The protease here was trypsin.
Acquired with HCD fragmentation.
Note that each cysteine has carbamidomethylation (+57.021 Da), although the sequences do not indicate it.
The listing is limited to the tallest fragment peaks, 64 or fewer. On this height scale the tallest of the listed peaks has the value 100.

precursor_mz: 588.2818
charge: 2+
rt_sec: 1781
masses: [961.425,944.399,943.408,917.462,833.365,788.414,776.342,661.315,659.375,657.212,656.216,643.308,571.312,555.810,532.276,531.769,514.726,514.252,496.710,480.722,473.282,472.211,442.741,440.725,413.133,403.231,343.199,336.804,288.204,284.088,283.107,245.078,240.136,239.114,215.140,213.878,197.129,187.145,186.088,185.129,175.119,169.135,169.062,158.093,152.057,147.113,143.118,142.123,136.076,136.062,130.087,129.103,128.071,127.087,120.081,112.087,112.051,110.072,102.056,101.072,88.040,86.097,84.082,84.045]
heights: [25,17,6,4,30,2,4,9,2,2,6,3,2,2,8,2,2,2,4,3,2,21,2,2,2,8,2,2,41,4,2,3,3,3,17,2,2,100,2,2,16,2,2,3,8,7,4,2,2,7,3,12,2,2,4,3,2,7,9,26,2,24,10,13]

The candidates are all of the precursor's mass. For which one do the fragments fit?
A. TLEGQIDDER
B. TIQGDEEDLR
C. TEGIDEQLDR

The peptide is TIQGDEEDLR (B). Count the b and y ions that match: 3 for A, 10 for B and 2 for C.

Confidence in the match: 0.99
Peaks accounted for:
mz,ion
187.145,a2
288.204,y2
833.365,y7
101.072,Q immonium
961.425,y8
86.097,L/I immonium
472.211,y8-H2O++
215.140,b2
944.399,y8-NH3
175.119,y1
84.045,E-H2O immonium
661.315,y5
102.056,E immonium
403.231,y3
532.276,y4
943.408,y8-H2O
776.342,y6
112.087,R-NH3 immonium
158.093,y1-NH3
643.308,y5-H2O
245.078,internal-DE
88.040,D immonium
186.088,internal-QG
343.199,b3
197.129,b2-H2O